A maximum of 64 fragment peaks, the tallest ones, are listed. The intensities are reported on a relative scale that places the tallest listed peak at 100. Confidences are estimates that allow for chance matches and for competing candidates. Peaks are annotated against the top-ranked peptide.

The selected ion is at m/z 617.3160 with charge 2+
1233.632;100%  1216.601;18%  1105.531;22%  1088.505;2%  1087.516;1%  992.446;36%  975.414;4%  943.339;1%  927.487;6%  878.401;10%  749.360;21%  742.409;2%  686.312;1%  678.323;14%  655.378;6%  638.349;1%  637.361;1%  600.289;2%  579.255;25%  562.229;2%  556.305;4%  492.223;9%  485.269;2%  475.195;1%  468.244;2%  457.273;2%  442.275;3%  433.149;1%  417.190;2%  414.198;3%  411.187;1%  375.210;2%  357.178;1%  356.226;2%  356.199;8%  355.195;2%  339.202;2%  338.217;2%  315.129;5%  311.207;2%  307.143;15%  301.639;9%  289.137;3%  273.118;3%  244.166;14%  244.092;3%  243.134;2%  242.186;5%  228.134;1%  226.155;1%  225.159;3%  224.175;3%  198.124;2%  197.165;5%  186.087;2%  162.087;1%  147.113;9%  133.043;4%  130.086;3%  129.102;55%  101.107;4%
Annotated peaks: y1+ +K at 147.113 | y2+ +C[Carbamidomethyl] at 307.143 | y4+ +GQ at 492.223 | y5+ +S at 579.255 | y6+ +V at 678.323 | y7+ +A at 749.360 | y8+ +E at 878.401 | y9+ +N at 992.446 | y10+ +L at 1105.531 | b2+ +KL at 242.186 | b3+ +N at 356.226 | b4+ +E at 485.269 | b5+ +A at 556.305 | b6+ +V at 655.378 | b7+ +S at 742.409 | b9+ +GQ at 927.487 | b10+ +C[Carbamidomethyl] at 1087.516 | y1-H2O+ at 129.102 | y1-NH3+ at 130.086 | y3-H2O+ at 417.190 | y4-NH3+ at 475.195 | y5-NH3+ at 562.229 | y9-NH3+ at 975.414 | y10-NH3+ at 1088.505 | b2-H2O+ at 224.175 | b2-NH3+ at 225.159 | b3-H2O+ at 338.217 | b3-NH3+ at 339.202 | b4-NH3+ at 468.244 | b6-H2O+ at 637.361 | b6-NH3+ at 638.349 | a1+ at 101.107 | a4+ at 457.273 | precursor+ at 1233.632 | GQ internal at 186.087 | LN internal at 228.134 | NE internal at 244.092 | SGQ internal at 273.118 | NEA internal at 315.129 | LNE internal at 357.178 | NEAV internal at 414.198 | SGQC[Carbamidomethyl] internal at 433.149 | imm. C(cam) at 133.043
Top candidate: KLNEAVSGQC[Carbamidomethyl]K (prob. 0.99)
Modified residues: carbamidomethylation on C10
Chemical formula: C50H88N16O18S
Precursor mass error: -0.7 ppm
Intensity explained: 83%
Backbone bonds with an ion: 9 of 10
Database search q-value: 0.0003
Protein: Fetuin-B (fetub.L, A0A1L8GA27)
Residues: 108-118
Species: Xenopus laevis
Neutral mass: 1232.617 Da

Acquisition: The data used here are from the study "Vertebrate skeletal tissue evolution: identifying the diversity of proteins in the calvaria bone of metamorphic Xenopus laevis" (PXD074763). Sample source (organism): Xenopus laevis. The study characterises the protein composition of calvaria (frontoparietal) bone from metamorphic Xenopus laevis tadpoles, to compare variation between sister proteins produced by gene duplication. Bone matrix proteins were extracted sequentially with guanidine (E1) and then EDTA (E2) and analysed by shotgun proteomics. Sample conditions: material: calvaria bone (frontoparietal); time: stage NF60 (metamorphic tadpole). The peptides result from digestion with trypsin. Analysis was carried out on Q Exactive HF-X. Fragment m/z values are singly charged equivalents where a charge could be assigned, and as recorded otherwise.